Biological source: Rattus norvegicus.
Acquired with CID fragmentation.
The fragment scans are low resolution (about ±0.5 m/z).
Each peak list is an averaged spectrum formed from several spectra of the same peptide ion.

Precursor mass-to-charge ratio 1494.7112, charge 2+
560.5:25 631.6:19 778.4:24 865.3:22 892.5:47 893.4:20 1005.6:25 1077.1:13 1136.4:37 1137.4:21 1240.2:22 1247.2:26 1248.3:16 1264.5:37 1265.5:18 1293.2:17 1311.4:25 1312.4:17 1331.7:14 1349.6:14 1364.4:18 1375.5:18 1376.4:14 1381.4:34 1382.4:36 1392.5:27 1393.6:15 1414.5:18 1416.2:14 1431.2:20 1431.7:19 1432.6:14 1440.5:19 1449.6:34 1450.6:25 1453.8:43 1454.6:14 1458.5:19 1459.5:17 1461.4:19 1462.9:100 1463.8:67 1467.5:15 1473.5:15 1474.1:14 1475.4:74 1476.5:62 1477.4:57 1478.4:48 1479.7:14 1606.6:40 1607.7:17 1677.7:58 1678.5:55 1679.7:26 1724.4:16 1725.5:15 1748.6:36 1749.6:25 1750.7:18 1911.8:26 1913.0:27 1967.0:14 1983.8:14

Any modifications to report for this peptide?
Yes, the peptide bears oxidation on M4 and oxidation on M6.

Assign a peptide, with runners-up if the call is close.
LLTM(ox)EM(ox)NPDYAAITQQMLNFAGLQDK
Confidence: confident, 99%

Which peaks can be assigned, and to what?
m/z 1677.7: y15
m/z 1678.5: y15 isotope
m/z 892.5: y8
m/z 1606.6: y14
m/z 1136.4: y10
m/z 1264.5: y11
m/z 1382.4: b12
m/z 1748.6: y16
m/z 1381.4: y24++
m/z 1392.5: y12
m/z 1913.0: y17 isotope
m/z 1911.8: y17
m/z 1749.6: y16 isotope
m/z 1311.4: b11
m/z 778.4: y7
m/z 865.3: b7
m/z 1137.4: y10 isotope
m/z 893.4: y8 isotope
m/z 1265.5: y11 isotope
m/z 1375.5: y12-NH3
m/z 1364.4: b12-H2O
m/z 1607.7: y14 isotope
m/z 1312.4: b11 isotope
m/z 1393.6: y12 isotope
m/z 1467.5: a13
m/z 1376.4: y12-NH3 isotope
m/z 1983.8: b17